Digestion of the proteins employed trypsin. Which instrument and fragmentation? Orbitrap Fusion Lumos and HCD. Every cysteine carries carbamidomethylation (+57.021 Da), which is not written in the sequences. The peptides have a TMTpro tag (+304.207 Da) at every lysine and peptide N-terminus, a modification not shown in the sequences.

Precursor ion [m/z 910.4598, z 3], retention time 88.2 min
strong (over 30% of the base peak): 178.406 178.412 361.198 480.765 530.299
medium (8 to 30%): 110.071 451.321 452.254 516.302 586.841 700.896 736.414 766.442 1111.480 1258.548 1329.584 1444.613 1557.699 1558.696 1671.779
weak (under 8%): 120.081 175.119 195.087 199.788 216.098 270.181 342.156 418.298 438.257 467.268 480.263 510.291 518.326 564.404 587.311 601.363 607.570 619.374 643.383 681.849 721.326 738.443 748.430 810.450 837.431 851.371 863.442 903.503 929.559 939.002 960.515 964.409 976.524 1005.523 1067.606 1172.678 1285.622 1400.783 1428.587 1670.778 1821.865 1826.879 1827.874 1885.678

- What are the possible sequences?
  NVTFHGVLLDAFFNESSADWR
Assignment confidence: high, 99%
Other contenders: none close

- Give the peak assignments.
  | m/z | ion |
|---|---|
| 175.119 | y1 |
| 361.198 | y2 |
| 721.326 | y6 |
| 964.409 | y8 |
| 1111.480 | y9 |
| 1258.548 | y10 |
| 1329.584 | y11 |
| 1444.613 | y12 |
| 1557.699 | y13 |
| 1670.778 | y14 |
| 1826.879 | y16 |
| 518.326 | b2 |
| 619.374 | b3 |
| 766.442 | b4 |
| 903.503 | b5 |
| 452.254 | b5++ |
| 960.515 | b6 |
| 480.765 | b6++ |
| 530.299 | b7++ |
| 1172.678 | b8 |
| 586.841 | b8++ |
| 643.383 | b9++ |
| 1400.783 | b10 |
| 700.896 | b10++ |
| 736.414 | b11++ |
| 601.363 | b3-H2O |
| 748.430 | b4-H2O |
| 738.443 | a4 |
| 195.087 | internal HG |
| 270.181 | internal GVL |
| 342.156 | internal FHG |
| 110.071 | immonium H |
| 120.081 | immonium F |
| 1558.696 | y13 13C |
| 1671.779 | y14 13C |
| 1827.874 | y16 13C |

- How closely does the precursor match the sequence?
  Referenced to the computed m/z of 910.4596, the error is +0.2 ppm.